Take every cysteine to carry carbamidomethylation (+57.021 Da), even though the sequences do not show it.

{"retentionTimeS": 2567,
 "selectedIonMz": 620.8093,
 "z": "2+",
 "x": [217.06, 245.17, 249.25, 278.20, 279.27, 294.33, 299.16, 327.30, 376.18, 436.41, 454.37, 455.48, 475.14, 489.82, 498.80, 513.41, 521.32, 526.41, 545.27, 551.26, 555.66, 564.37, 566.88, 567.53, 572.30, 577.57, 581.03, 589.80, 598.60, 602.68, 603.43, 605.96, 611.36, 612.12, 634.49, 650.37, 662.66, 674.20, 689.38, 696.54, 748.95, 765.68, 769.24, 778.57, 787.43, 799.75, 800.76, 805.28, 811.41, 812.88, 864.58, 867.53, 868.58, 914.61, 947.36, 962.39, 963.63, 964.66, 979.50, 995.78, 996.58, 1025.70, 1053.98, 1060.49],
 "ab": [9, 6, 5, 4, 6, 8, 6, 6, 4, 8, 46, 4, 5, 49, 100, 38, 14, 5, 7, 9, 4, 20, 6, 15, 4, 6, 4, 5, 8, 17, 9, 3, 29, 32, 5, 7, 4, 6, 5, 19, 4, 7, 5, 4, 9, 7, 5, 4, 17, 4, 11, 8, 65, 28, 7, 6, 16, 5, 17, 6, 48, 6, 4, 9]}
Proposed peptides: {"LMQGDEICLR(+6)": 0.99}
Modified residues: a heavy SILAC label on R10; Formula: C44[13C]6H87N15O17S2; Cleavages seen: 9 of 9; Source protein: Regulator of nonsense transcripts 1 (Upf1, Q9EPU0); Protein's organism: Mus musculus; Residues whose order the peaks leave open: none
Peak annotations: 217.06 [a2], 245.17 [b2], 294.33 [y2], 436.41 [y3-18], 454.37 [y3], 455.48 [y3 isotope], 489.82 [y8-18^2], 498.80 [y8^2], 545.27 [b5], 564.37 [y9^2], 567.53 [y4], 612.12 [precursor-18^2], 696.54 [y5], 787.43 [b7], 811.41 [y6], 868.58 [y7], 947.36 [b8], 979.50 [y8-17], 996.58 [y8], 1060.49 [b9]

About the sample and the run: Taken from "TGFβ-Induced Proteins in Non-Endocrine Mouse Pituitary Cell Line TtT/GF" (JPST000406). Sample organism: Mus musculus. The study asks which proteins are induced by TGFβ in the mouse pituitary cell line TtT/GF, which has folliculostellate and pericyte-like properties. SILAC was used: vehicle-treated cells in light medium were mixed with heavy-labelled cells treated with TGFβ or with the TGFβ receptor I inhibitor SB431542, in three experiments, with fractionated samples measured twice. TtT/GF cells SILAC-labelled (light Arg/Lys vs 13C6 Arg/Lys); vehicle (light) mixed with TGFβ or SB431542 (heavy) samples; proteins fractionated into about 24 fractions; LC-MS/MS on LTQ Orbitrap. Recorded for this sample: strain: TtT/GF; material: cultured cells; silac mix: vehicle (light) and SB431542 TGFβ receptor I inhibitor (heavy); fraction: fraction 4. Peptides were generated by digestion with trypsin. Measurements were performed with LTQ Orbitrap as the instrument. The fragment scans are low resolution (about ±0.5 m/z).